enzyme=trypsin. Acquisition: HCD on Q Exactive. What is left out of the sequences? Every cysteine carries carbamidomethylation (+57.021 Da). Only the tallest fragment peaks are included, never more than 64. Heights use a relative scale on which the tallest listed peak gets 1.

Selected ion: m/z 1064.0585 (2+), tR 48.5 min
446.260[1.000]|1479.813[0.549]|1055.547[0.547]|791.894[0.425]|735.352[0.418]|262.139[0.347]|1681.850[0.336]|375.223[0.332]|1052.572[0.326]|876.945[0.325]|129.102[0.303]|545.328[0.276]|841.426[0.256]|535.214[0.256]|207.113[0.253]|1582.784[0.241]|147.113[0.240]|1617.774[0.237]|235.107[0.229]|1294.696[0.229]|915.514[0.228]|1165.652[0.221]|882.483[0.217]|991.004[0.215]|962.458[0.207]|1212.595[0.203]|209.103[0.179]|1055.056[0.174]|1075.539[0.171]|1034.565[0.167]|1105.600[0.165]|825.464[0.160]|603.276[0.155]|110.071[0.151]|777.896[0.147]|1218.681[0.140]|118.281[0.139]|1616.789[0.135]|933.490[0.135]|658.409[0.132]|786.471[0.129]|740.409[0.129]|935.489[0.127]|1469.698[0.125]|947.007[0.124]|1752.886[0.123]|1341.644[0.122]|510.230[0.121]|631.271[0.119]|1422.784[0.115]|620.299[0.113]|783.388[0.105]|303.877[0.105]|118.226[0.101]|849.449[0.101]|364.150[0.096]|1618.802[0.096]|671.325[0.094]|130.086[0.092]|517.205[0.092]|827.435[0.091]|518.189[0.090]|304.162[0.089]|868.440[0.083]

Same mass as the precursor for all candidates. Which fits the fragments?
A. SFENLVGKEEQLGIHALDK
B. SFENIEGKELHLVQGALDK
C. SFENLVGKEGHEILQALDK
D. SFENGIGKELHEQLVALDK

Choice D (SFENGIGKELHEQLVALDK). Tally of matched b and y ions: 15 for A, 15 for B, 15 for C and 35 for D.

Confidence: 0.99
Explained peaks: y1 (147.113), y2 (262.139), y3 (375.223), y4 (446.260), y5 (545.328), y6 (658.409), y7 (786.471), y8 (915.514), y9 (1052.572), y10 (1165.652), y11 (1294.696), y12 (1422.784), y13 (1479.813), y13^2 (740.409), y15^2 (825.464), y16^2 (882.483), y17^2 (947.007), b2 (235.107), b3 (364.150), b5 (535.214), b9 (962.458), b10 (1075.539), b11 (1212.595), b12 (1341.644), b12^2 (671.325), b13 (1469.698), b13^2 (735.352), b14 (1582.784), b14^2 (791.894), b15 (1681.850), b15^2 (841.426), b16 (1752.886), b16^2 (876.945), b17^2 (933.490), b18^2 (991.004), y1-18 (129.102), y1-17 (130.086), y9-18 (1034.565), b5-18 (517.205), b5-17 (518.189), b6-17 (631.271), b14-17^2 (783.388), b16-17^2 (868.440), a2 (207.113), precursor-18^2 (1055.056), precursor-17^2 (1055.547), H immonium (110.071)